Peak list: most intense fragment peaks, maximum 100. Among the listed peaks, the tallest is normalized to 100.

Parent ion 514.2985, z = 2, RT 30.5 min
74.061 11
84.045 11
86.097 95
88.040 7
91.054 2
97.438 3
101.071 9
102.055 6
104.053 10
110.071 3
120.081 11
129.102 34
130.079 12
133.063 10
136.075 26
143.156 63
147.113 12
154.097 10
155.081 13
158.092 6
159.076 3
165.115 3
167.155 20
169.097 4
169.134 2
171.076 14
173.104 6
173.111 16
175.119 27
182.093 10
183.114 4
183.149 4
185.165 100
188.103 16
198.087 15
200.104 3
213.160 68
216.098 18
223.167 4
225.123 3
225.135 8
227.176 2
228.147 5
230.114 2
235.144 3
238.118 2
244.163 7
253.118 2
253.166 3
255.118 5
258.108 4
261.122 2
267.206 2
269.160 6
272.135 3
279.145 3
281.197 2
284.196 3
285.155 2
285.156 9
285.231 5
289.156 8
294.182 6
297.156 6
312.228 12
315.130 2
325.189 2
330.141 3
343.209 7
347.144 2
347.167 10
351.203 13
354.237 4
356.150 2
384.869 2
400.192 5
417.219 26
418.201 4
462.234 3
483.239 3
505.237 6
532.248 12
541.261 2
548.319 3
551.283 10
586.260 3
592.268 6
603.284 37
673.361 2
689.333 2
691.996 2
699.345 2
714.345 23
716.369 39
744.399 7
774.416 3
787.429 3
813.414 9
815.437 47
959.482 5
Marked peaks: 175.119 y1 +R, 417.219 y3 +QN, 532.248 y4 +D, 603.284 y5 +A, 716.369 y6 +L, 815.437 y7 +V, 213.160 b2 +VI, 312.228 b3 +V, 158.092 y1-NH3, 272.135 y2-NH3, 400.192 y3-NH3, 586.260 y5-NH3, 699.345 y6-NH3, 185.165 a2, 284.196 int VLA, 315.130 int ADQ, 84.045 Imm-Q-NH3, 86.097 Imm-L/I, 88.040 Imm-D, 101.071 Imm-Q
Best match: VIVLADQNR
Estimated confidence: 99%
Alternative assignments: none
Mods: none | Elemental formula: C44H78N14O14 | Theoretical neutral mass: 1026.5822 Da | Precursor error: +0.2 ppm | Bonds covered: 6 of 8 | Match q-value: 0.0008 | Stretches of unproven order: V1-I2, Q7-N8
Another precursor seems to contribute: NTVYAEGFK (2+, m/z 514.76): 147.113 y1, 216.098 b2, 294.182 y2, 351.203 y3, 551.283 y5, 714.345 y6, 813.414 y7

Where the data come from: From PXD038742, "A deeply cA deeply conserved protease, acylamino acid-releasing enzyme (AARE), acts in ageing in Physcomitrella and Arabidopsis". Recorded for this sample: organism: Physcomitrella patens. The proteins underwent trypsin digestion. Data were collected on Q Exactive.